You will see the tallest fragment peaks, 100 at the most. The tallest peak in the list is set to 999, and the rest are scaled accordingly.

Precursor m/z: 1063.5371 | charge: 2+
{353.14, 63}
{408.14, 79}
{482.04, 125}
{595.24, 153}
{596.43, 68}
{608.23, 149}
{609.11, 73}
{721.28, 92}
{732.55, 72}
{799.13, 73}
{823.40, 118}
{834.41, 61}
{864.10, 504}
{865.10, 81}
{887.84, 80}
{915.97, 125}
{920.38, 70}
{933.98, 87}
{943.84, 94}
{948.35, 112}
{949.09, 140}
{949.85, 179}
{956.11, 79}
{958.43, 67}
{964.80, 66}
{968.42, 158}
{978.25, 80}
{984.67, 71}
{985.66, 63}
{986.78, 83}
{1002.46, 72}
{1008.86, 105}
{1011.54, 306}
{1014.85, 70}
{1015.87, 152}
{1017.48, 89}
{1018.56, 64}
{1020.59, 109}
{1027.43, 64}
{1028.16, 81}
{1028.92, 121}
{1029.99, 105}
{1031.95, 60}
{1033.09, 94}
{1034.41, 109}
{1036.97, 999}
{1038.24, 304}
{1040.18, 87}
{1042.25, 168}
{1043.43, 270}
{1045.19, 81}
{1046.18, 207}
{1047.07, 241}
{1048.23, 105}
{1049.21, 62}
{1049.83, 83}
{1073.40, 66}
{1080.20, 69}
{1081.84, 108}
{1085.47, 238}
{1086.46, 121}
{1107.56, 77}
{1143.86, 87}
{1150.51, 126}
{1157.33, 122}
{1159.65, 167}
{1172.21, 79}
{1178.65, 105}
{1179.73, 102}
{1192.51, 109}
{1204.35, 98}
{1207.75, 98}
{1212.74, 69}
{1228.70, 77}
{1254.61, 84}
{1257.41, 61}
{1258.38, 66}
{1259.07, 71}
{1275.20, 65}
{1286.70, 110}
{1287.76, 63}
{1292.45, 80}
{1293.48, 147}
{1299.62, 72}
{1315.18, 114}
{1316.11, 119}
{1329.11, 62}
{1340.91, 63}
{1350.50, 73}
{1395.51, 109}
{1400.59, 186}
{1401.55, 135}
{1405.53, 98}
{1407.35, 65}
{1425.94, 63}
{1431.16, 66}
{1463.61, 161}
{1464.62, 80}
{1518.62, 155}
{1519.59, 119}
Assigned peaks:
y3 408.14
y5 608.23
y6 721.28
y7 834.41
y8 948.35
y9 1085.47
y12 1400.59
y16++ 943.84
b3 353.14
b4 482.04
b5 595.24
b11 1292.45
b12 1405.53
b13 1518.62
b5 13C 596.43
y5 13C 609.11
y9 13C 1086.46
y12 13C 1401.55
b13 13C 1519.59
Likeliest peptide: [Gln->pyro-Glu]-QQLELMDTVHNLISLC[Carbamidomethyl]TK
Confidence in the match: very likely, 90%
Other candidates: none
Modified residues: cyclisation to pyroglutamate on the N-terminus and carbamidomethylation on C16; Monoisotopic mass: 2125.0548 Da; Matched intensity: 19%; Backbone bonds with an ion: 11 of 17; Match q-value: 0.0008; Residues whose order the peaks leave open: Q1-Q2, D7-V9, S14-L15, C16-K18

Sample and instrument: enzyme=trypsin. Ion dissociation was performed by CID. MS2 resolution: low (0.5 m/z tolerance).